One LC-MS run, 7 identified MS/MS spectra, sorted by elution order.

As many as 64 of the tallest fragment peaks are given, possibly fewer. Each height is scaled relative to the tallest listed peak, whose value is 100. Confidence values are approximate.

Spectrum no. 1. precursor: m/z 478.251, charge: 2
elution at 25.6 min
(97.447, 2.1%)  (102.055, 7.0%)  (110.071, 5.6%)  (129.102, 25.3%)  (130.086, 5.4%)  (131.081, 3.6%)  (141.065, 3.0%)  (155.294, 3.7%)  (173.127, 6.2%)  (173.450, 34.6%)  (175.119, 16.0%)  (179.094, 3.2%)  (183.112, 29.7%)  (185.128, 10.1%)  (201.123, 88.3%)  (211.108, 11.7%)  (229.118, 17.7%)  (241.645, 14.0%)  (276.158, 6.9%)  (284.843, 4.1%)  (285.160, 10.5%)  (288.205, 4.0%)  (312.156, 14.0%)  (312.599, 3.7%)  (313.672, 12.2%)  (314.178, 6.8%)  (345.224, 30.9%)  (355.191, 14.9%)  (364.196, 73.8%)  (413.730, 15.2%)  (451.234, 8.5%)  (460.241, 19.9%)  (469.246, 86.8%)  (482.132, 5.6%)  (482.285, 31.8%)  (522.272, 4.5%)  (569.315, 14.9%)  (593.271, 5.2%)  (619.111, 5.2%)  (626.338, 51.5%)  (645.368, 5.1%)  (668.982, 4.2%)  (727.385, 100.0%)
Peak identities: a1 = 102.055; imm. H = 110.071; y1 = 175.119; a2 = 201.123; b2-H2O = 211.108; b2 = 229.118; y4++ = 241.645; y5-H2O++ = 276.158; y5++ = 285.160; y2 = 288.205; b3-H2O = 312.156; y6++ = 313.672; y3 = 345.224; y7-H2O++ = 355.191; y7++ = 364.196; y8++ = 413.730; parent-H2O++ = 469.246; y4 = 482.285; y5 = 569.315; b6-H2O = 593.271; y6 = 626.338; y7 = 727.385
Call: EVTGSHGIR
Est. probability: 99%

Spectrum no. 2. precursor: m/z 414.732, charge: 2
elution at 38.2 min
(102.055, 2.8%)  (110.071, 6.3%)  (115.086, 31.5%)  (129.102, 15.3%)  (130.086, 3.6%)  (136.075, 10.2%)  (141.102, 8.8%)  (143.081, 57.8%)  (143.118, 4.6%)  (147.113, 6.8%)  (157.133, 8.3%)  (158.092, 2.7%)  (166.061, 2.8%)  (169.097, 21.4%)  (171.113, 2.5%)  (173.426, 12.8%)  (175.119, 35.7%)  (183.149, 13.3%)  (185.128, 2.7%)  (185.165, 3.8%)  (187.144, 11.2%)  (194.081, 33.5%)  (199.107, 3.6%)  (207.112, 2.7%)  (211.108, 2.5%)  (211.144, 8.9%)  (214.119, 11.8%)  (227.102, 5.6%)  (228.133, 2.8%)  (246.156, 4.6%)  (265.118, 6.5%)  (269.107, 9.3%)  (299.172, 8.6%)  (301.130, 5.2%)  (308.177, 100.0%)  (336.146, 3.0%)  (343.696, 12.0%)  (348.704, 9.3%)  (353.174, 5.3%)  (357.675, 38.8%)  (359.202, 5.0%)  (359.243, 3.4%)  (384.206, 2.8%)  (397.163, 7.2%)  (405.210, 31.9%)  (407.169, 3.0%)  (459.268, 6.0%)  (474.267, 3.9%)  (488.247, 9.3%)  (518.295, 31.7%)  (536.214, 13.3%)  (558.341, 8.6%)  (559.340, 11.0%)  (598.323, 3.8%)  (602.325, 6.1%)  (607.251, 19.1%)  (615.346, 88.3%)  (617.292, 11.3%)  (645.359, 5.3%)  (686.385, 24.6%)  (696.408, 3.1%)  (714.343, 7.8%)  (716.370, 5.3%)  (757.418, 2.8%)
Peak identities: imm. E = 102.055; a2 = 115.086; internal AP-CO = 141.102; b2 = 143.081; y1-NH3 = 158.092; internal AP = 169.097; y1 = 175.119; internal PL-CO = 183.149; internal PL = 211.144; b3 = 214.119; y5-H2O++ = 299.172; y5++ = 308.177; y6++ = 343.696; y3 = 405.210; y4 = 518.295; y5-NH3 = 598.323; y5 = 615.346; y6 = 686.385; y7 = 757.418
Call: AAAPLTER
Est. probability: 99%

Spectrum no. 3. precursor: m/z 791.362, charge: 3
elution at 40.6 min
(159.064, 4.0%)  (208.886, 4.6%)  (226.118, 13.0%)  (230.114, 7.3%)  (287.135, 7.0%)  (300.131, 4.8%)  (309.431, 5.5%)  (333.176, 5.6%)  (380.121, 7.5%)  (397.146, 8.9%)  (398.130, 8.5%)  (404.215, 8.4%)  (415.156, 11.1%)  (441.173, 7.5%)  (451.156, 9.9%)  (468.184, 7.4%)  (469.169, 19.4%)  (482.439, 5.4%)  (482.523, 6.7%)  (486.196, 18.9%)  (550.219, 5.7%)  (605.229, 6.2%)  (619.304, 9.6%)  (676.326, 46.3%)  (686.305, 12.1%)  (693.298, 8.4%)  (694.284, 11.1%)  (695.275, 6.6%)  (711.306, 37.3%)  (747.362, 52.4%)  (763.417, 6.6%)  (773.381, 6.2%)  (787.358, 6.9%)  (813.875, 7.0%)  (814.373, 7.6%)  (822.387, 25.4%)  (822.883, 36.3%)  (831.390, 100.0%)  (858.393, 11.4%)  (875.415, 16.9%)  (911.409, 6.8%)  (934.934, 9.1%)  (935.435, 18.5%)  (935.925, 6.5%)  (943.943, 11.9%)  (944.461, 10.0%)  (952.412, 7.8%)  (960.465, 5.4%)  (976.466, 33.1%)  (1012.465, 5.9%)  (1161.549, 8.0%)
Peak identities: internal PQ = 226.118; internal QT = 230.114; internal TGQ = 287.135; b4 = 300.131; y3 = 333.176; b5-H2O = 397.146; b5-NH3 = 398.130; y4 = 404.215; b5 = 415.156; b6-H2O = 468.184; b6-NH3 = 469.169; b6 = 486.196; y7 = 619.304; y8 = 676.326; b8-H2O = 693.298; b8-NH3 = 694.284; b8 = 711.306; y9 = 747.362; y19-H2O++ = 822.387; y19-NH3++ = 822.883; y19++ = 831.390; y10-NH3 = 858.393; y10 = 875.415; y21-H2O++ = 934.934; y21-NH3++ = 935.435; y21++ = 943.943; b11 = 952.412; y11 = 976.466; y13 = 1161.549
Call: AGGNDAPQPGSGTTGQTQAGGSAAGEK
Est. probability: 99%

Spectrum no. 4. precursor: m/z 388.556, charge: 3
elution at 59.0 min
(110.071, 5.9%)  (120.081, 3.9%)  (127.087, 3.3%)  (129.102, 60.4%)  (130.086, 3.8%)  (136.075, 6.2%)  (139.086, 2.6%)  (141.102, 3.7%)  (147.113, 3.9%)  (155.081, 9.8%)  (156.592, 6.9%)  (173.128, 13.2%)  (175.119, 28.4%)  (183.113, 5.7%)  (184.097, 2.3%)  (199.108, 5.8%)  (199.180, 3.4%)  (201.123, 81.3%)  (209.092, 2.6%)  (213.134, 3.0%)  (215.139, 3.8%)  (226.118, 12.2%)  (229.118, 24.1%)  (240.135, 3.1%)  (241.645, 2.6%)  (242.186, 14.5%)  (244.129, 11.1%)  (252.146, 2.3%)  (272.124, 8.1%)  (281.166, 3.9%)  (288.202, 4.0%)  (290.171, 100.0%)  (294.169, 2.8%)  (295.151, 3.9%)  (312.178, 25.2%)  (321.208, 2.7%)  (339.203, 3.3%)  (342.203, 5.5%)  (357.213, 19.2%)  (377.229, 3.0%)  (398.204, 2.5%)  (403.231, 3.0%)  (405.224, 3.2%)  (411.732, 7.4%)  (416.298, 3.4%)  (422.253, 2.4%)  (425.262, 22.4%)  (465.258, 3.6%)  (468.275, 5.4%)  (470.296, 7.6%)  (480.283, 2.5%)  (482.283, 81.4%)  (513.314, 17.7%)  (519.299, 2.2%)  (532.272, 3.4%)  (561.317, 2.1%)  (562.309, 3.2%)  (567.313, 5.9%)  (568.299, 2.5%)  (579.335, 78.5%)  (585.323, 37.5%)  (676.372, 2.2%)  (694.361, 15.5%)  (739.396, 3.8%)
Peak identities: imm. H = 110.071; internal PG-CO = 127.087; internal PG = 155.081; y2++ = 156.592; y1 = 175.119; a2 = 201.123; y3++ = 213.134; b2 = 229.118; y4++ = 241.645; internal LK = 242.186; internal KD = 244.129; y5++ = 290.171; y2-H2O = 294.169; y2-NH3 = 295.151; y2 = 312.178; b3 = 342.203; internal LKD = 357.213; internal KDPG = 398.204; internal PGLH = 405.224; y7++ = 411.732; y3 = 425.262; y4-NH3 = 465.258; y8++ = 468.275; b4 = 470.296; y4 = 482.283; y5-NH3 = 562.309; b5-H2O = 567.313; b5-NH3 = 568.299; y5 = 579.335; b5 = 585.323; y6 = 694.361; b7 = 739.396
Call: DLLKDPGLHR
Est. probability: 99%

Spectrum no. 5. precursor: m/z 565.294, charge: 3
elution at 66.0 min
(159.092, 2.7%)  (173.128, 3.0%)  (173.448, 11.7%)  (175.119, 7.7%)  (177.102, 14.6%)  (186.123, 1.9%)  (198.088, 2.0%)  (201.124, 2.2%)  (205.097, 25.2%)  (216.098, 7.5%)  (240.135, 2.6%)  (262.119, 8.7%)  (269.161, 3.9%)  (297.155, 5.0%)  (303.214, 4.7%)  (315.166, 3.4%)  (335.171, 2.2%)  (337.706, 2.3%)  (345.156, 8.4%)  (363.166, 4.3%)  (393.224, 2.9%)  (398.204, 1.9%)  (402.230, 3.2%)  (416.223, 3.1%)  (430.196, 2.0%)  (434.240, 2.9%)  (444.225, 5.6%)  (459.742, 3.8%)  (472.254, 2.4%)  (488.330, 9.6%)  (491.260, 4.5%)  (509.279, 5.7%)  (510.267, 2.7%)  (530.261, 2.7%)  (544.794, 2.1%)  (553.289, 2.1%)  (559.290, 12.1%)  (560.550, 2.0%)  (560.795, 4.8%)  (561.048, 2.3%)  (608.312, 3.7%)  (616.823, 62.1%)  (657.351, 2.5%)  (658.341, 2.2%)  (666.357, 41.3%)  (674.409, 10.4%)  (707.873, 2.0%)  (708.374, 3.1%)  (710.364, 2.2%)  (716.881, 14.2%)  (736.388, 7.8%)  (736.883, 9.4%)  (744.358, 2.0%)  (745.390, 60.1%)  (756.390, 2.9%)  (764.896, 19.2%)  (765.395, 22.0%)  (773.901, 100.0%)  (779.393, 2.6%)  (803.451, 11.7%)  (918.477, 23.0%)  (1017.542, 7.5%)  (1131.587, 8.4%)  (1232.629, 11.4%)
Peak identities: imm. W = 159.092; internal TV-CO = 173.128; y1 = 175.119; a2 = 177.102; internal GK = 186.123; internal TN-H2O = 198.088; internal TV = 201.124; b2 = 205.097; internal TN = 216.098; b3 = 262.119; internal VTN-H2O = 297.155; y2 = 303.214; internal VTN = 315.166; a4 = 335.171; y5++ = 337.706; b4-H2O = 345.156; b4 = 363.166; y6-H2O++ = 393.224; y6++ = 402.230; internal TNVD = 430.196; b5-H2O = 444.225; y7++ = 459.742; y4 = 488.330; y8++ = 509.279; parent-H2O+++ = 559.290; y10-NH3++ = 608.312; y10++ = 616.823; y11-H2O++ = 657.351; y11++ = 666.357; y5 = 674.409; y12-H2O++ = 707.873; y12-NH3++ = 708.374; y12++ = 716.881; y13-H2O++ = 736.388; y13-NH3++ = 736.883; y13++ = 745.390; y14-H2O++ = 764.896; y14-NH3++ = 765.395; y14++ = 773.901; y6 = 803.451; y7 = 918.477; y8 = 1017.542; y9 = 1131.587; y10 = 1232.629
Call: FGGTVTNVDEWGKKR
Est. probability: 99%

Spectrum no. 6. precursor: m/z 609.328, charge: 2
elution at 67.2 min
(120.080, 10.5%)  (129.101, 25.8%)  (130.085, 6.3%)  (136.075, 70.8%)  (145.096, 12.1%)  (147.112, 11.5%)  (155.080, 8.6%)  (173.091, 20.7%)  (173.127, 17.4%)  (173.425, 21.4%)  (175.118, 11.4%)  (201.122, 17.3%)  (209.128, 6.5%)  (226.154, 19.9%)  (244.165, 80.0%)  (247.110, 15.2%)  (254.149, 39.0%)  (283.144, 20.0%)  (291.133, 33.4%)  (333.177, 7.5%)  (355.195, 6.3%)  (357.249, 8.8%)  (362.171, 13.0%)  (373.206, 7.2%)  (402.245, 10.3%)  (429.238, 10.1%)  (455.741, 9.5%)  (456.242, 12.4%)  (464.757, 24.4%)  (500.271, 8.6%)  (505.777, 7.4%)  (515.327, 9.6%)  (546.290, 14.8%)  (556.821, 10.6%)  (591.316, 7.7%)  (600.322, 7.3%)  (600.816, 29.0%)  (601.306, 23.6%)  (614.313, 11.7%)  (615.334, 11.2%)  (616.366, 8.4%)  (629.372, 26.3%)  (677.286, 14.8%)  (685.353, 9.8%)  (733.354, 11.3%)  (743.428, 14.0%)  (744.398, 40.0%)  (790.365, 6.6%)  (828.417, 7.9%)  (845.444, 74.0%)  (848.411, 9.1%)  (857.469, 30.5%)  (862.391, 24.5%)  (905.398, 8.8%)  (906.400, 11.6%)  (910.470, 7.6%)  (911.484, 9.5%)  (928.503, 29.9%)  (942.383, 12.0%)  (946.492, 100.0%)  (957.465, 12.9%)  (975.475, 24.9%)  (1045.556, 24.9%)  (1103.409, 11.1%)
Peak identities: a2 = 145.096; b2-H2O = 155.080; b2 = 173.091; internal TV-CO = 173.127; y1 = 175.118; internal TV = 201.122; a3 = 244.165; b3-H2O = 254.149; b4-H2O = 355.195; b4 = 373.206; y3 = 402.245; b5-H2O = 456.242; y4 = 515.327; parent-H2O++ = 600.322; parent-NH3++ = 600.816; y5 = 629.372; y6 = 744.398; y7-NH3 = 828.417; y7 = 845.444; y8 = 946.492; y9 = 1045.556
Call: ATVTTDNLNIR
Est. probability: 99%

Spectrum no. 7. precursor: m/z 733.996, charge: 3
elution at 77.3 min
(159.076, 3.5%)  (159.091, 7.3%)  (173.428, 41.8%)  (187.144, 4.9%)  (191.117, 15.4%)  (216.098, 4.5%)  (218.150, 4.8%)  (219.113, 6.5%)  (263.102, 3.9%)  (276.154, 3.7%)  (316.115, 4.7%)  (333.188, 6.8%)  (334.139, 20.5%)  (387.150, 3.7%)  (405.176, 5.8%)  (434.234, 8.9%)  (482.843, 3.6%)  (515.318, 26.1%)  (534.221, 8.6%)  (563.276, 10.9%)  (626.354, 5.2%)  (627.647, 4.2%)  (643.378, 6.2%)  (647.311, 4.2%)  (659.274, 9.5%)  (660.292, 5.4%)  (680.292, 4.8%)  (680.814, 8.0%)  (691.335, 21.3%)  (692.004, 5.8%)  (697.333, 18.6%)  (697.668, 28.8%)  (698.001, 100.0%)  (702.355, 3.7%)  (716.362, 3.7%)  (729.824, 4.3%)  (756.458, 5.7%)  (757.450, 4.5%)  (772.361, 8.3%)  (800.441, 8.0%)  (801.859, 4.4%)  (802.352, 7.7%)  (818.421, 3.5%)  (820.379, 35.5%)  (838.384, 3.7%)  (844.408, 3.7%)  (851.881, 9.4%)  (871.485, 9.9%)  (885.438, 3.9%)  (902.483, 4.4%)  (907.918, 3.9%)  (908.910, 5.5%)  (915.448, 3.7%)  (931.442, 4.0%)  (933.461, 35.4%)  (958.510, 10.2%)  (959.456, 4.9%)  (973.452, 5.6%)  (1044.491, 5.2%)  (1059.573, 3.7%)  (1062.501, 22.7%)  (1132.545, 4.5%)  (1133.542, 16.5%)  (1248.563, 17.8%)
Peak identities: b2 = 216.098; y2 = 218.150; y5 = 515.318; y6-NH3 = 626.354; y6 = 643.378; y7 = 756.458; y8 = 871.485; y9 = 958.510; y10 = 1059.573
Call: TNDQGYEM(+15.99)ADTSDIQPSLAK
Est. probability: 90%

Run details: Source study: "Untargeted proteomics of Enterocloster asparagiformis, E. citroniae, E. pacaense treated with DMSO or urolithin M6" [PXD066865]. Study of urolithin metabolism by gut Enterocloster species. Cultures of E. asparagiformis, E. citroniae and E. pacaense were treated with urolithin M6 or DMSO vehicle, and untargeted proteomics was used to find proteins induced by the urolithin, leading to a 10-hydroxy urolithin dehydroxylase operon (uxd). Recorded for this sample: material: cell lysate; treatment: vehicle (DMSO); time: 4 h. Enzyme: trypsin. The data come from Orbitrap Fusion.